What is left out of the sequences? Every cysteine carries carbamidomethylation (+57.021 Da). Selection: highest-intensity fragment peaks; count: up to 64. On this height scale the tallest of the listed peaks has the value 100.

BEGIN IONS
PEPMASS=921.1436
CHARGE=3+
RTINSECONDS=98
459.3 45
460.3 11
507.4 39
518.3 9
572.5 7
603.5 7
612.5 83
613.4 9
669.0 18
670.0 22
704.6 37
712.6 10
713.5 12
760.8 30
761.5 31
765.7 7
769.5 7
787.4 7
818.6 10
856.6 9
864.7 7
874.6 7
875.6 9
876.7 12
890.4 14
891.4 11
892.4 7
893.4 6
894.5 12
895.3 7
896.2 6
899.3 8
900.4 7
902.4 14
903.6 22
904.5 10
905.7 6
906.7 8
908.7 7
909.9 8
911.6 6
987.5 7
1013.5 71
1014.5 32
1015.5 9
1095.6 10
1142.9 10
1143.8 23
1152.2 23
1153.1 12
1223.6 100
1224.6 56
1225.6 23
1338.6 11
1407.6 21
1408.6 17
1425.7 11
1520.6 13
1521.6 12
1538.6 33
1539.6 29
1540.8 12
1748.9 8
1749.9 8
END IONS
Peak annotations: 459.3 (y5), 460.3 (y5 isotope), 507.4 (y10++), 518.3 (b5), 572.5 (y6), 612.5 (y12++), 669.0 (y13++), 670.0 (b12++), 704.6 (b13-H2O++), 712.6 (y14++), 713.5 (b13++), 787.4 (y8), 818.6 (b15++), 876.7 (y17++), 1013.5 (y10), 1014.5 (y10 isotope), 1095.6 (b20++), 1152.2 (b21++), 1223.6 (y12), 1224.6 (y12 isotope), 1338.6 (b12), 1407.6 (b13-H2O), 1408.6 (b13-H2O isotope), 1425.7 (b13), 1748.9 (b16), 1749.9 (b16 isotope)
Candidates: {"FTVGIYDDVTNLSLPLPENTLPGSAK": 0.90}
Modified residues: none; Precursor error: -4.8 ppm; Intensity explained: 60%; Bonds covered: 10 of 25; Order not shown by the fragments: F1-I5, Y6-V9, T10-L12, P17-E18, N19-T20, P22-K26

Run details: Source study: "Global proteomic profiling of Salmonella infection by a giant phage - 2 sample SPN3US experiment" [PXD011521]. Proteins were proteolysed with trypsin. Instrument of acquisition: LTQ Orbitrap Velos. Fragments were measured at unit resolution, so match them within 0.5 m/z.